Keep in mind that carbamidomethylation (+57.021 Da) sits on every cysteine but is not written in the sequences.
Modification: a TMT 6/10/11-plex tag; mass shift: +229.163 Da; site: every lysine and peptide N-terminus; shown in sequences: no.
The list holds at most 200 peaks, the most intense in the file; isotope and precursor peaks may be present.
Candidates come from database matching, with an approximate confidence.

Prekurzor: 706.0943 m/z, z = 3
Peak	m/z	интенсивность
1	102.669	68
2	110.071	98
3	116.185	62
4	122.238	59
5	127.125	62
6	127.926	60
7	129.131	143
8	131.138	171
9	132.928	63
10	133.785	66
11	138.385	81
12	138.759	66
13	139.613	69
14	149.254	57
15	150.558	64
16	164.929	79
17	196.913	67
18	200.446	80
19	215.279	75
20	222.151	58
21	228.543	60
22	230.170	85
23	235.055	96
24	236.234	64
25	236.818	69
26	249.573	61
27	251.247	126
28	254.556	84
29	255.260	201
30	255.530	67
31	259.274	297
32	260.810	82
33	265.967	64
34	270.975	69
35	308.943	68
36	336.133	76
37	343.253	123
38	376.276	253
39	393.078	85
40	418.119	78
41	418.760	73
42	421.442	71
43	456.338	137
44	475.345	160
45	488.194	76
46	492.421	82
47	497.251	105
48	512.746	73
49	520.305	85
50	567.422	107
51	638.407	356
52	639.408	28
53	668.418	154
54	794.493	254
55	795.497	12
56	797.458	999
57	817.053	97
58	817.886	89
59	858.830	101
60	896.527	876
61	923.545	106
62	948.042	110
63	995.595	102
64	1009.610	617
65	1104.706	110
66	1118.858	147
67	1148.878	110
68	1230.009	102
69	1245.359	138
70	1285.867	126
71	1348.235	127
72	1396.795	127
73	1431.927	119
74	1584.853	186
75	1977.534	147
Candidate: ILPDEVLIAEGVYVK, 99%
Calculated monoisotopic mass: 2115.2597 Da
Precursor mass error: +0.7 ppm
Matched intensity: 46%
Cleavages seen: 11 of 14
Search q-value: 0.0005
Organism: Mytilus galloprovincialis
Peak annotations: [(127.125, "reporter"), (129.131, "reporter"), (131.138, "reporter"), (230.170, "intact tag"), (343.253, "b_1"), (376.276, "y_1"), (456.338, "b_2"), (475.345, "y_2"), (638.407, "y_3"), (639.408, "y_3 iso1"), (668.418, "b_4"), (794.493, "y_5"), (795.497, "y_5 iso1"), (797.458, "b_5"), (896.527, "b_6"), (923.545, "y_6"), (1009.610, "b_7")]

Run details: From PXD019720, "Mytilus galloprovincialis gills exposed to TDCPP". Origin (species): Mytilus galloprovincialis. Sample conditions: run type: fraction series; material: gills; mixed conditions: control, solvent control (acetone) and TDCPP 10 µg/L at 7 and 28 days; extract: high pH reversed-phase peptide fraction; fraction: fraction 5. Digestion: trypsin. Mass spectrometer used: LTQ Orbitrap Elite.